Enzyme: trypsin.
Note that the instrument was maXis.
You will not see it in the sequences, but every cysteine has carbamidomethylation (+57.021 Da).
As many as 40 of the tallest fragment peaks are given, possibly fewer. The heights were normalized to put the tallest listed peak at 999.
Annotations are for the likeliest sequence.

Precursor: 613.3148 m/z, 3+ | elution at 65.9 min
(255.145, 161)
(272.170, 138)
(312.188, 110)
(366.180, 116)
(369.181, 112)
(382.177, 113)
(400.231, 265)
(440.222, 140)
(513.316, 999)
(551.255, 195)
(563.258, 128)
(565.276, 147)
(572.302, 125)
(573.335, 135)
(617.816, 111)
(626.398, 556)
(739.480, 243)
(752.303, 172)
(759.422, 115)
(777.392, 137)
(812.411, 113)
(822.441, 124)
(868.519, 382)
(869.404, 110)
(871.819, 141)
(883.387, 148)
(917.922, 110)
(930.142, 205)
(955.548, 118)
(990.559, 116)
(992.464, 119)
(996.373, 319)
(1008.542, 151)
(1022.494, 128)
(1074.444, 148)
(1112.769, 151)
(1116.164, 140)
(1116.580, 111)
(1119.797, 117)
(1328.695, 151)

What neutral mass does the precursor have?
Take the m/z, subtract 1.00728, multiply what remains by 3, and you get 1836.923 Da.

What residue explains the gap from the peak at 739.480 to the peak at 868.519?
The observed gap, 129.039, agrees with the residue mass of glutamate (E), 129.043.

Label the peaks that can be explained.
* 272.170 = y2 +PR
* 400.231 = y3 +Q
* 513.316 = y4 +I
* 626.398 = y5 +L
* 739.480 = y6 +L
* 868.519 = y7 +E
* 955.548 = y8 +S
* 382.177 = b3 +SFF
* 883.387 = b8
* 255.145 = y2-NH3
* 752.303 = b7-H2O

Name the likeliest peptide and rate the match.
{"SFFESGDLSELLIQPR": "high, 99%"}

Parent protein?
Aspartokinase 1, chloroplastic (AK1, Q9LYU8), residues 540 to 555.